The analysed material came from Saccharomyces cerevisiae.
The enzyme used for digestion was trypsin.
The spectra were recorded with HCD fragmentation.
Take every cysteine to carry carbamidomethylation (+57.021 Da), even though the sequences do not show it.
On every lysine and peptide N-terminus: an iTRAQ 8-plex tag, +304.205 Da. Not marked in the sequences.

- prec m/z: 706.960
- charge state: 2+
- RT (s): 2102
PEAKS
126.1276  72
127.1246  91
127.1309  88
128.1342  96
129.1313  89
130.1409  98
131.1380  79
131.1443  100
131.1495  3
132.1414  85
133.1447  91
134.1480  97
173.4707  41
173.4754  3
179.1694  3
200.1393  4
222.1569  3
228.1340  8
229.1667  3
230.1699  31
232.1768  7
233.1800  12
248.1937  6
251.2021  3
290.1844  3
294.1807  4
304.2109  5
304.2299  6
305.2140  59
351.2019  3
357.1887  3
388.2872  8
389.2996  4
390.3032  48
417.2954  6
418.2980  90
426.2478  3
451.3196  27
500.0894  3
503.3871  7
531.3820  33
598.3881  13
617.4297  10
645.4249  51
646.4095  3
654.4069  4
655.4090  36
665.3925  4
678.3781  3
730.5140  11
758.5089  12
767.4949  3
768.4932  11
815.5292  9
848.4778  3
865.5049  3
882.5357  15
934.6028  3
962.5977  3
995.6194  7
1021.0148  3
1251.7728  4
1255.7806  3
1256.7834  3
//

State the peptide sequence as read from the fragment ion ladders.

The 2+ precursor at m/z 706.960 corresponds to a neutral mass of 1411.905 Da.

y series | from C-terminus | start H2O + H+ (19.018):
y1 451.3196: +432.3018 = K(+304.21)
y2 598.3881: +147.0685 = F
y3 655.4090: +57.0209 = G
y4 768.4932: +113.0842 = L/I
y5 882.5357: +114.0425 = N
y6 995.6194: +113.0837 = L/I
Last y ion to whole peptide (MH+): 417.29 = L/I with the terminal +304.21

b ladder as read from the N-terminus, with a proton (1.007) as the base:
b1 418.2980: +417.2907 = L/I with the terminal +304.21
b2 531.3820: +113.0840 = L/I
b3 645.4249: +114.0429 = N
b4 758.5089: +113.0840 = L/I
b5 815.5292: +57.0203 = G
b6 962.5977: +147.0685 = F
Subtracting water and the last b ion from MH+: 432.30 = K(+304.21)

Result: LINIGFK, 1411.901 Da (calculated). Caveat: nothing in these steps tells L from I.

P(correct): 99%
Fragment assignments:
305.2140  intact tag
390.3032  a1
418.2980  b1
451.3196  y1
503.3871  a2
531.3820  b2
598.3881  y2
617.4297  a3
645.4249  b3
655.4090  y3
730.5140  a4
758.5089  b4
768.4932  y4
815.5292  b5
865.5049  y5-17
882.5357  y5
934.6028  a6
962.5977  b6
995.6194  y6